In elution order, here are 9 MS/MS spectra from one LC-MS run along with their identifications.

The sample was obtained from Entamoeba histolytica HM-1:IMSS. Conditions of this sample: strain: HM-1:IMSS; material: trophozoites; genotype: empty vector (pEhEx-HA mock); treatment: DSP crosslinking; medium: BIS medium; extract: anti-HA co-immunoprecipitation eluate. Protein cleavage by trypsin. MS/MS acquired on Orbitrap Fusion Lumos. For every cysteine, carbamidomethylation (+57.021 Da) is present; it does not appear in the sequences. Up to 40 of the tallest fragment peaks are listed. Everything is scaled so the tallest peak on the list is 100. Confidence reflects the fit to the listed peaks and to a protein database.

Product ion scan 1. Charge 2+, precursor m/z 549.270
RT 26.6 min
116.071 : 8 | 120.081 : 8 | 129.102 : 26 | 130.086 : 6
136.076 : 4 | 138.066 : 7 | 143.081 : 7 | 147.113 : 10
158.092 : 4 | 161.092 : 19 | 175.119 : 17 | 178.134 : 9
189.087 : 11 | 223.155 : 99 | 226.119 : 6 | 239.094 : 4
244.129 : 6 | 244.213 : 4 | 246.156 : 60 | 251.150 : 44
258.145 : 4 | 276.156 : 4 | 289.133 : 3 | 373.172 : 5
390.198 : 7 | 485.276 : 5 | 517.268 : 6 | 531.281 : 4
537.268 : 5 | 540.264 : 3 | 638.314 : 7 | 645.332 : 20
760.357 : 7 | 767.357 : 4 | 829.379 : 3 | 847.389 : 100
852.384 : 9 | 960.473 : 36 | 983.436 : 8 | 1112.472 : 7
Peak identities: y1-NH3 (158.092), y1 (175.119), a2 (223.155), y2 (246.156), b2 (251.150), parent-H2O^2+ (540.264), y6 (645.332), y7 (760.357), y8-H2O (829.379), y8 (847.389), b8 (852.384), y9 (960.473)
Best match: HISDNGLDAR (almost certain)
Probably co-isolated: TSTDKESEETFNEK/3 at m/z 548.91, with y1 (147.113), b2 (189.087), y2 (276.156), y3 (390.198), y4 (537.268), y5 (638.314), y6 (767.357), y8 (983.436), y9 (1112.472)

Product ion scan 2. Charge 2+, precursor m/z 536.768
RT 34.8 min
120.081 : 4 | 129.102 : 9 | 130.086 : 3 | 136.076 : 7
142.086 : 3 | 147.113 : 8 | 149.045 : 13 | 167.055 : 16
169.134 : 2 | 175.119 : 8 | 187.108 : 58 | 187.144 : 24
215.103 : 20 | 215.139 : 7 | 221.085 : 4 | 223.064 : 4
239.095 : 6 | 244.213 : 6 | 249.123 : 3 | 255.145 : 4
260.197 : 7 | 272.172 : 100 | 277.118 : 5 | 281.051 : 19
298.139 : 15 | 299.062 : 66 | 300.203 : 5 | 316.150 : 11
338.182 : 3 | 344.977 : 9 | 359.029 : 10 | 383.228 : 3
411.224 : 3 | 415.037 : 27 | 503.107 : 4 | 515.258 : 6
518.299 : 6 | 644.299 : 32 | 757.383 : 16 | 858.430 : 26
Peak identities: y1 (175.119), a2 (187.108), internal TI-CO (187.144), b2 (215.103), internal TI (215.139), y2-NH3 (255.145), y2 (272.172), b3-H2O (298.139), b3 (316.150), b4-H2O (411.224), y4 (515.258), y5 (644.299), y6 (757.383), y7 (858.430)
Best match: DVTIEQDPR (almost certain)

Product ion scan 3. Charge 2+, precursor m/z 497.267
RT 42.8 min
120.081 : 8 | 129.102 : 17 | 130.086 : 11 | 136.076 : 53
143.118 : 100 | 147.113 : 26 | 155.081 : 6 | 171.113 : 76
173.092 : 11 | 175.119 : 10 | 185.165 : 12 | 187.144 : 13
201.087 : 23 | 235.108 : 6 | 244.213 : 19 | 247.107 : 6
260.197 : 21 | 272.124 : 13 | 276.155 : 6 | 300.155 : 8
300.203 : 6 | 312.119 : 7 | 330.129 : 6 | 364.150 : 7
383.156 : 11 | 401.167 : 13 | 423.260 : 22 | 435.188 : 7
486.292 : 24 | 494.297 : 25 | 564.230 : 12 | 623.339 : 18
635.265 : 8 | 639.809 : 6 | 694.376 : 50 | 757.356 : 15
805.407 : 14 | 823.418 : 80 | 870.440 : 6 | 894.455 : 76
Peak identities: y1-H2O (129.102), y1-NH3 (130.086), imm. Y (136.076), a2 (143.118), y1 (147.113), b2 (171.113), internal AE-CO (173.092), internal AE (201.087), internal AY (235.108), y2 (260.197), internal AEA (272.124), b3 (300.155), internal EAE-H2O (312.119), internal EAE (330.129), internal EAY (364.150), internal AEAE (401.167), y3 (423.260), internal AEAY (435.188), y4 (494.297), y5 (623.339), y6 (694.376), y7-H2O (805.407), y7 (823.418), y8 (894.455)
Best match: VAEAEAYLK (almost certain)

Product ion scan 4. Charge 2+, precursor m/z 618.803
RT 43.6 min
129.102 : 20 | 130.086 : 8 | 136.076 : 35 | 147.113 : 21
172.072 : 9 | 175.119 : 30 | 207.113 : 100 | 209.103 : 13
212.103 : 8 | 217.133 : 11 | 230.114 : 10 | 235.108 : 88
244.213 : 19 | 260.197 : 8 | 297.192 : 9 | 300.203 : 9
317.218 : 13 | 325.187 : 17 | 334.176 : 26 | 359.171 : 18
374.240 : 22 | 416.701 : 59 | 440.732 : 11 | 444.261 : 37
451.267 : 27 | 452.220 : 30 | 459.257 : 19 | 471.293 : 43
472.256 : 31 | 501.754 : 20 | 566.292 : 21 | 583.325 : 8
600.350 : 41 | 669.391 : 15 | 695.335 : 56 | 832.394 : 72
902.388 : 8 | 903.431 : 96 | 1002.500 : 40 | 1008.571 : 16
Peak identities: imm. Y (136.076), y1 (175.119), a2 (207.113), internal AH (209.103), b2 (235.108), b3 (334.176), y6^2+ (416.701), y3 (451.267), y7^2+ (452.220), y8^2+ (501.754), y4 (566.292), y5 (695.335), y6 (832.394), y7 (903.431), y8 (1002.500)
Best match: SFVAHEDYIR (almost certain)

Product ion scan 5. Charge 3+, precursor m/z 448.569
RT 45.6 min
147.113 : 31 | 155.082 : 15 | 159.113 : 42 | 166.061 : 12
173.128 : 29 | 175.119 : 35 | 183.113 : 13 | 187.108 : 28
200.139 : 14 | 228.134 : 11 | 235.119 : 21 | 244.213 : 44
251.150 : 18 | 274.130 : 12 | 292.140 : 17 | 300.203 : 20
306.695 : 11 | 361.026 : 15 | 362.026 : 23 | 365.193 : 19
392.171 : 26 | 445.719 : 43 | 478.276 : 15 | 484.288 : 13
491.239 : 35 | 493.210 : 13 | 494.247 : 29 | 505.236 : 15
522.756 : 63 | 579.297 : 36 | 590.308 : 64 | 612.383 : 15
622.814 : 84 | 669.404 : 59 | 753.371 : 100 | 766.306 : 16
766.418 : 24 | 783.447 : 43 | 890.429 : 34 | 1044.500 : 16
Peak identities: internal GP (155.082), a2 (159.113), y1 (175.119), b2 (187.108), internal PH (235.119), internal GPH (292.140), y3 (392.171), y7^2+ (445.719), y4 (491.239), y8^2+ (494.247), y9^2+ (522.756), y10^2+ (579.297), y5 (590.308), y11^2+ (622.814), y6 (753.371), y7 (890.429), y9 (1044.500)
Best match: VSLGPHYVVGCR (almost certain)

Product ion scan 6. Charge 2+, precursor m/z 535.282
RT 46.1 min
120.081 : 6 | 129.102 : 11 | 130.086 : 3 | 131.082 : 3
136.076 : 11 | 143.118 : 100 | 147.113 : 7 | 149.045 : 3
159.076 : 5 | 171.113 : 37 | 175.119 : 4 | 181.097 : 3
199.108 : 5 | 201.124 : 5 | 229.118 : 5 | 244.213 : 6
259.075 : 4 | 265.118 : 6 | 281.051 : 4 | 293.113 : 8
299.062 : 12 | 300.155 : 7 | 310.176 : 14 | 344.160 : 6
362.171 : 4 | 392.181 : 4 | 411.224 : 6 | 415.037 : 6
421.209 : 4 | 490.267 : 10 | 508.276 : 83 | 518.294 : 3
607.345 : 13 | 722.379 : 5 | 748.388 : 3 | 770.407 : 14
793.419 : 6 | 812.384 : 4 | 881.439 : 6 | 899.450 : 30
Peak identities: y1-H2O (129.102), y1-NH3 (130.086), imm. Y (136.076), a2 (143.118), y1 (147.113), b2 (171.113), internal PT-H2O (181.097), internal PT (199.108), internal VE-CO (201.124), internal VE (229.118), internal TY (265.118), internal EY (293.113), b3 (300.155), y2 (310.176), internal PTY-H2O (344.160), internal PTY (362.171), internal VEY (392.181), y3 (411.224), y4-H2O (490.267), y4 (508.276), y5 (607.345), y6 (770.407), y7-H2O (881.439), y7 (899.450)
Best match: AVEYVPTYK (almost certain)

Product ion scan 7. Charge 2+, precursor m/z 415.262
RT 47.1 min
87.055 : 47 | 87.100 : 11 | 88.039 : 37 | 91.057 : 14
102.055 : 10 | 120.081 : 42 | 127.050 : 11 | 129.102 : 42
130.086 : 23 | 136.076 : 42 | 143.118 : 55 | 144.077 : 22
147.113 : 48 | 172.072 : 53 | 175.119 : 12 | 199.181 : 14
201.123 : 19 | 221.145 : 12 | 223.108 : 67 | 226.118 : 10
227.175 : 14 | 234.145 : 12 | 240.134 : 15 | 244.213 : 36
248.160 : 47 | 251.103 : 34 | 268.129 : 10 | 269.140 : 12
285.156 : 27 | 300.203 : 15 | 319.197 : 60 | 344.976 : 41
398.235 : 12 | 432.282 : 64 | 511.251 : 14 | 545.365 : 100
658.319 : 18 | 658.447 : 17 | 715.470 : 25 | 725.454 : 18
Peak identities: a1 (87.055), y1-H2O (129.102), y1-NH3 (130.086), a2 (144.077), y1 (147.113), b2 (172.072), internal LL-CO (199.181), internal LL (227.175), y2 (248.160), b3-NH3 (268.129), b3 (285.156), y3 (319.197), b4 (398.235), y4 (432.282), y5 (545.365), y6 (658.447), y7 (715.470)
Best match: NGLLLATK (almost certain)

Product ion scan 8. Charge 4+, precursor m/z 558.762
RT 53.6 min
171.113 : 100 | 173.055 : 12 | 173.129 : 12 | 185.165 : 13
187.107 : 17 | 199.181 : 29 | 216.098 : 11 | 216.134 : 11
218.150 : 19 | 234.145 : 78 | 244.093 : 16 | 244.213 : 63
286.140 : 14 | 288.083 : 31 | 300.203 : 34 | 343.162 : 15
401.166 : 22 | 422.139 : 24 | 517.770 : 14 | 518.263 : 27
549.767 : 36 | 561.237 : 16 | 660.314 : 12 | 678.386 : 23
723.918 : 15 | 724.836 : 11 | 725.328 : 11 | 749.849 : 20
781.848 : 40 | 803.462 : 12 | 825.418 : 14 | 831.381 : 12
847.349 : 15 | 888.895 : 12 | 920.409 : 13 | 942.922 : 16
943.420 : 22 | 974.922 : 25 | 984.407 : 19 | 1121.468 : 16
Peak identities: b2 (171.113), y2-H2O (216.134), y2 (234.145), internal LGD (286.140), internal GDD (288.083), internal VNE (343.162), internal LGDD (401.166), y9^2+ (561.237), y13-CH4SO^2+ (749.849), y13^2+ (781.848), y14^2+ (831.381), y7 (847.349), y15^2+ (888.895), y8-CH4SO (920.409), y17-CH4SO^2+ (942.922), y17-CH4SO^2+ isotope (943.420), y17^2+ (974.922), y8 (984.407), y9 (1121.468)
Best match: AVLGDDVNEVVHHSM(ox)YTDSK (almost certain)

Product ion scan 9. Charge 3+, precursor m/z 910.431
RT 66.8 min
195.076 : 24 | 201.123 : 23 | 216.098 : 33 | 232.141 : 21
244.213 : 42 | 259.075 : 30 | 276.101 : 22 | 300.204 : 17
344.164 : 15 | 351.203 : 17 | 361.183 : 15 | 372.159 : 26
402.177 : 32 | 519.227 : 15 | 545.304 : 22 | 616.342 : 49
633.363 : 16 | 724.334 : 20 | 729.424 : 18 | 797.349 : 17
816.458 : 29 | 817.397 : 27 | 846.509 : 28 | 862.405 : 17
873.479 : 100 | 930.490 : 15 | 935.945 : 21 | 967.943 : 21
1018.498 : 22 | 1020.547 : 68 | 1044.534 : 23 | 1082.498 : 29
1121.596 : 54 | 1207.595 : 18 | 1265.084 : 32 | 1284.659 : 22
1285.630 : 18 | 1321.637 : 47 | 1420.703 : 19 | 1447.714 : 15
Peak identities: b2 (201.123), y2 (232.141), y3 (361.183), y5 (545.304), y6 (616.342), y7 (729.424), y8 (816.458), y9 (873.479), y10 (1020.547), y11 (1121.596), y23^2+ (1265.084), y12 (1284.659)
Best match: VTPIRDQGNCGSCYTFGSIAALEGR (highly likely)